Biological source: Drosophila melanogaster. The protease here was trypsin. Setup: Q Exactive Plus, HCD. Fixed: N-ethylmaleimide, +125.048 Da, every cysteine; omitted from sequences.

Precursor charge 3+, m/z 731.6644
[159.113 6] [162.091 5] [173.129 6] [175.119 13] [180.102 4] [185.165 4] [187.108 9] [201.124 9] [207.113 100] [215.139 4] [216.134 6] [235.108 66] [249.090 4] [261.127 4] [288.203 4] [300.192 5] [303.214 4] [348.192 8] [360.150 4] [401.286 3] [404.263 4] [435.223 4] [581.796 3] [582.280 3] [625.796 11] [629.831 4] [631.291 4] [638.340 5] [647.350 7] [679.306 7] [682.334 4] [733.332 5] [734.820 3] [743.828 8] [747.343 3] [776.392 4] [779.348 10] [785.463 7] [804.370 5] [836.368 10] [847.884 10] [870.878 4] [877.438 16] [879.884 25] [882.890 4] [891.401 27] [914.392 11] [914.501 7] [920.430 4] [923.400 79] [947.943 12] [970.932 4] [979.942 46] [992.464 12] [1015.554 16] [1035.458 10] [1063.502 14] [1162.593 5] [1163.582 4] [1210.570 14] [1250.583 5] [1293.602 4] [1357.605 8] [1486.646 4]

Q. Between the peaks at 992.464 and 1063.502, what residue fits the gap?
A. The distance between the peaks is 71.038, which fits the residue mass of alanine (A), 71.037.

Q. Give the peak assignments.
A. 303.214: y2 +RK | 404.263: y3 +T | 647.350: y5 +NE | 776.392: y6 +E | 877.438: y7 +T | 992.464: y8 +D | 1063.502: y9 +A | 1210.570: y10 +F | 1357.605: y11 +M[Oxidation] | 679.306: y11++ | 1486.646: y12 +E | 743.828: y12++ | 779.348: y13++ +A | 879.884: y15++ +SN | 923.400: y16++ +S | 979.942: y17++ +I | 235.108: b2 +SF | 348.192: b3 +I | 435.223: b4 +S | 1293.602: y11-CH4SO | 734.820: y12-H2O++ | 747.343: y13-CH4SO++ | 847.884: y15-CH4SO++ | 870.878: y15-H2O++ | 891.401: y16-CH4SO++ | 914.392: y16-H2O++ | 947.943: y17-CH4SO++ | 970.932: y17-H2O++ | 207.113: a2 | 173.129: internal IS-CO | 201.124: internal IS | 360.150: internal SSNA

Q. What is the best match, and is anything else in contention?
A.
1) SFISSNAEM[Oxidation]FADTENETRK (very high)
Probable second peptide in the scan: SVLM[Oxidation]TEQQQLLR [z=2] - 175.119: y1 | 187.108: b2 | 288.203: y2 | 300.192: b3 | 401.286: y3 | 785.463: y6 | 914.501: y7 | 1015.554: y8 | 1162.593: y9